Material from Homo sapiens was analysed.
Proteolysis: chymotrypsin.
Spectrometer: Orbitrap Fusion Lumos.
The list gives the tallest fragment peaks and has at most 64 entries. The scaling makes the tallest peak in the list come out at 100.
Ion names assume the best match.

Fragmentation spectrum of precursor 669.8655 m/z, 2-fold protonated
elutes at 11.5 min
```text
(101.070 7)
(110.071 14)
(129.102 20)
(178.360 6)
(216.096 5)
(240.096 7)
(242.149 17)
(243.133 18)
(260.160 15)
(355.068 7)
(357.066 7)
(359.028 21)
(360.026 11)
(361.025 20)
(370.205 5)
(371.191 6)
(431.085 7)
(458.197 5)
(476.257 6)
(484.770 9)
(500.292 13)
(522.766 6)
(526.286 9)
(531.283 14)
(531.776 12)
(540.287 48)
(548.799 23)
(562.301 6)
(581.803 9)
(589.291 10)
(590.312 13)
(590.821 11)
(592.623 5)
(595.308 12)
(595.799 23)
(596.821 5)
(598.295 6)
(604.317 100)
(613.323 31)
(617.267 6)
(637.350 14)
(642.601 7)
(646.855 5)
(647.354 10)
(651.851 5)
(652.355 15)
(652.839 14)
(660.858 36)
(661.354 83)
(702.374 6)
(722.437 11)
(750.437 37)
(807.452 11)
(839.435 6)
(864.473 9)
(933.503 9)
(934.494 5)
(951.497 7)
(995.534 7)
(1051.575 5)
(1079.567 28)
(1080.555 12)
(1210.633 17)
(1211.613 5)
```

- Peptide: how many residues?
  12 residues.

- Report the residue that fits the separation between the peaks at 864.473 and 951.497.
  Measured gap 87.024 versus residue mass 87.032: a match to serine (S).

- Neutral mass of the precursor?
  1337.716 Da; that is (m/z − 1.00728) times 2.

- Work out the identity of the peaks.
  260.160: y2
589.291: y6
702.374: y7
839.435: y8
995.534: y9
562.301: y10(2+)
1210.633: y11
500.292: b4
637.350: b5
750.437: b6
807.452: b7
864.473: b8
951.497: b9
476.257: b9(2+)
1079.567: b10
540.287: b10(2+)
604.317: b11(2+)
242.149: y2-H2O
243.133: y2-NH3
370.205: y3-H2O
371.191: y3-NH3
933.503: b9-H2O
934.494: b9-NH3
531.283: b10-H2O(2+)
531.776: b10-NH3(2+)
595.308: b11-H2O(2+)
595.799: b11-NH3(2+)
722.437: a6
1051.575: a10
660.858: precursor-H2O(2+)
661.354: precursor-NH3(2+)
216.096: internal-SQ
101.070: Imm-Q
110.071: Imm-H

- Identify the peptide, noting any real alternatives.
  KSQRHLGGSQQL (0.99)

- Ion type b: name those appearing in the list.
  b4, b5, b6, b7, b8, b9, b10 and b11.